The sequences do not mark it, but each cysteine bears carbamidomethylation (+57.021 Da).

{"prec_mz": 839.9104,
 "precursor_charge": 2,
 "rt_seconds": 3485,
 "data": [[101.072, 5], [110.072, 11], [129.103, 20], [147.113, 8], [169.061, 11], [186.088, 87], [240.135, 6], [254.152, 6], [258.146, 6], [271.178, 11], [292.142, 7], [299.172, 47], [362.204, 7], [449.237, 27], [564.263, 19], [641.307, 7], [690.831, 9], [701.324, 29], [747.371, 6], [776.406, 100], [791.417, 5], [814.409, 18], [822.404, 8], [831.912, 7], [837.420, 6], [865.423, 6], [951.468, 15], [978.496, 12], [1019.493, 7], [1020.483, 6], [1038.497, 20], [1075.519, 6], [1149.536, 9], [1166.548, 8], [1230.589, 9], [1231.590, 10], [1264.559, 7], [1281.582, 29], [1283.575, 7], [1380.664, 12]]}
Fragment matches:
m/z 147.113: y1
m/z 362.204: y3
m/z 449.237: y4
m/z 564.263: y5
m/z 701.324: y6
m/z 814.409: y7
m/z 951.468: y8
m/z 1038.497: y9
m/z 1166.548: y10
m/z 1281.582: y11
m/z 1380.664: y12
m/z 690.831: y12++
m/z 747.371: y13++
m/z 186.088: b2
m/z 299.172: b3
m/z 865.423: b8
m/z 978.496: b9
m/z 1230.589: b11
m/z 129.103: y1-H2O
m/z 258.146: y2-NH3
m/z 1020.483: y9-H2O
m/z 1149.536: y10-NH3
m/z 1264.559: y11-NH3
m/z 169.061: b2-NH3
m/z 271.178: a3
m/z 837.420: a8
m/z 101.072: imm(Q)
m/z 110.072: imm(H)
m/z 1231.590: b11 iso1
Best hit: ANIVDQSHLHDSSQK (0.99)
Mods: none; Theoretical neutral mass: 1677.8071 Da; Mass error: -0.5 ppm; From protein: Phosphoinositide 3-kinase regulatory subunit 4 (PIK3R4, Q99570); Position in protein: 802-816; Measured neutral mass: 1677.806 Da; Residues the ladder does not order: A1-N2, S13-Q14

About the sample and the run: The sample was obtained from Homo sapiens. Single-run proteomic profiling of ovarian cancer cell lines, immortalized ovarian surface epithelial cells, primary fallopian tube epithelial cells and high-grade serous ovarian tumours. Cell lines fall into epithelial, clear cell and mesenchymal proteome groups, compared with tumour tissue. Recorded for this sample: material: cell line; strain: PEO1. Digestion of the proteins employed trypsin. Fragmentation was done with HCD.